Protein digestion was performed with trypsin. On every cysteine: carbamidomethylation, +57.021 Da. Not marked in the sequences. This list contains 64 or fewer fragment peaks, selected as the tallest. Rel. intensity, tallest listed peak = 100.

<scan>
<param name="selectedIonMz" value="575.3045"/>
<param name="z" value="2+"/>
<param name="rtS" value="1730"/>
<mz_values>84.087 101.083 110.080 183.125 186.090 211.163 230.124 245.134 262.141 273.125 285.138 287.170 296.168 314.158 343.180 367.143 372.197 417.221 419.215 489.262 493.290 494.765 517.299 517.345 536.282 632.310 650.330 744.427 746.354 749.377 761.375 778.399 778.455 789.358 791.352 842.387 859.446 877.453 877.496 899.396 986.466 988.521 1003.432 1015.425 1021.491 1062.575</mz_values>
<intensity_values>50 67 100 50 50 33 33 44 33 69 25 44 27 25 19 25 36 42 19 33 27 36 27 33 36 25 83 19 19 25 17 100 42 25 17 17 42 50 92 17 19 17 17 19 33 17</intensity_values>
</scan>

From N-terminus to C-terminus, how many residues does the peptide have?
Number of residues: 10.

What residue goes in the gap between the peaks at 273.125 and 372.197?
The two peaks differ by 99.072; this matches valine (V), residue mass 99.068.

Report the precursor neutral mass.
1148.594 Da, where the mass equals 2 times (m/z − 1.00728).

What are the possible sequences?
SGQVNFRVDK (99%)

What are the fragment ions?
* 245.134 = a3
* 262.141 = y2
* 273.125 = b3
* 372.197 = b4
* 494.765 = y8-NH3^2+
* 517.299 = y4
* 761.375 = y6-NH3
* 778.399 = y6
* 859.446 = y7-H2O
* 877.496 = y7
* 986.466 = b9-NH3
* 988.521 = y8-NH3
* 1062.575 = y9

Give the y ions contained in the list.
y2, y4, y6, y7 and y9.

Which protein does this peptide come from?
Large ribosomal subunit protein uL1 (rplA, P56029, Helicobacter pylori), residues 159 to 168.

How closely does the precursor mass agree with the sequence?
Theory gives m/z 575.3042; the error is then +0.5 ppm.